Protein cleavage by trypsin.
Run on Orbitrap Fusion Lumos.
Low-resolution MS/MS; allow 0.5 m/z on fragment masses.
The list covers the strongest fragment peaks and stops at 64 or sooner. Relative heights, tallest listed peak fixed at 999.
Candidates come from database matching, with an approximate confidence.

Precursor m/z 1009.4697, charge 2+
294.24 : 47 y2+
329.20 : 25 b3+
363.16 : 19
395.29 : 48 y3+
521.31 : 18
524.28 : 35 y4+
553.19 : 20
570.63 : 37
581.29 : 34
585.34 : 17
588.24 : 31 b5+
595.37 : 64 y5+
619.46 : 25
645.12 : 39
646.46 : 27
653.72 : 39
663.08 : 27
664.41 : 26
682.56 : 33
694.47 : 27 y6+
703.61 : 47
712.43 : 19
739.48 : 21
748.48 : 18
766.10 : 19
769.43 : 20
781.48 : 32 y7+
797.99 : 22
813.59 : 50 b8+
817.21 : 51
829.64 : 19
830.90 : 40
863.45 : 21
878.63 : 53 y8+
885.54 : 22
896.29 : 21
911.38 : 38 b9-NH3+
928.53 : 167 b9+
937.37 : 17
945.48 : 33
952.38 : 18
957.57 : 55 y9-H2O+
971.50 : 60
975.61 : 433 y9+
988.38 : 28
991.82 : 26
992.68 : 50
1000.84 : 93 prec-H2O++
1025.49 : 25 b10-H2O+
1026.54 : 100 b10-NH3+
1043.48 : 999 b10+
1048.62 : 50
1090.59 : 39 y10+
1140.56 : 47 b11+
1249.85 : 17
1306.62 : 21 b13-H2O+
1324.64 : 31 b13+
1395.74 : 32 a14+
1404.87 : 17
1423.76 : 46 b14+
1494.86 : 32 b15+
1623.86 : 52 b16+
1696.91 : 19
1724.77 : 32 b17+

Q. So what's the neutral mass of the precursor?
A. Subtract 1.00728 from the m/z and multiply the result by 2: 2016.925 Da.

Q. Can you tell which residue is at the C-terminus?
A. Lysine (K)

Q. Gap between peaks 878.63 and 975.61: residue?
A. The residue mass of proline (P) is 97.05, which matches the gap of 96.98.

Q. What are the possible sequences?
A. RGDVC(cam)GPADDPPSVAETFK
Conf.: almost certain